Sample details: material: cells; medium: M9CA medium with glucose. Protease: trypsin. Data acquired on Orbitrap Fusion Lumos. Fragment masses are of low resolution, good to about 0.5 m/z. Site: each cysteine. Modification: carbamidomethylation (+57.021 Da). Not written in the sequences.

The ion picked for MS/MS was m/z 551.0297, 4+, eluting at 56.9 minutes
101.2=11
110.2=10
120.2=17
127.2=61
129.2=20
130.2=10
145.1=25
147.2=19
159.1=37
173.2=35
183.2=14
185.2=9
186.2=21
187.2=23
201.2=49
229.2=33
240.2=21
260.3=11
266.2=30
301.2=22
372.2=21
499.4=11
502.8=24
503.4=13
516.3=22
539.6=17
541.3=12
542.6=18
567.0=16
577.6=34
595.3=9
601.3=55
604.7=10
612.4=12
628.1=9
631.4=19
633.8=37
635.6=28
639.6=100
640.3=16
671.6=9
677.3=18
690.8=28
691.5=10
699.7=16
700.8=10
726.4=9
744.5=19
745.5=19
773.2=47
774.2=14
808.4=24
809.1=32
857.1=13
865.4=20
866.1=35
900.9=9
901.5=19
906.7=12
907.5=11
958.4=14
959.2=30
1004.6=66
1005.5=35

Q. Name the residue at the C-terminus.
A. Residue: lysine (K).

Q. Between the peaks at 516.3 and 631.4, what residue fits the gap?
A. That is a gap of 115.1, so it matches aspartate (D) (residue mass 115.0).

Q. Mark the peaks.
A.
* 147.2 = y1
* 260.3 = y2
* 516.3 = y4
* 631.4 = y5
* 744.5 = y6
* 1004.6 = y8
* 502.8 = y8²⁺
* 567.0 = y9²⁺
* 635.6 = y10²⁺
* 699.7 = y11²⁺
* 773.2 = y12²⁺
* 808.4 = y13²⁺
* 539.6 = y13³⁺
* 865.4 = y14²⁺
* 577.6 = y14³⁺
* 900.9 = y15²⁺
* 601.3 = y15³⁺
* 958.4 = y16²⁺
* 677.3 = y17³⁺
* 173.2 = b2
* 129.2 = y1-H2O
* 499.4 = y4-NH3
* 726.4 = y6-H2O
* 640.3 = b7-NH3
* 145.1 = a2
* 110.2 = immonium H
* 120.2 = immonium F
* 1005.5 = y8 13C

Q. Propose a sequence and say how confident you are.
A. GDIDANAFQHKPYLDQQIK (0.99)

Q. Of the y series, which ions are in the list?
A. y1, y2, y4, y5, y6, y8, y9, y10, y11, y12, y13, y14, y15, y16 and y17.

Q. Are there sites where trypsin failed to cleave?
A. No.

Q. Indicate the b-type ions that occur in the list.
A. b2.

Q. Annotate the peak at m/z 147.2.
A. Ion y1 is the peak at m/z 147.2: the last residue (K), charge 1+.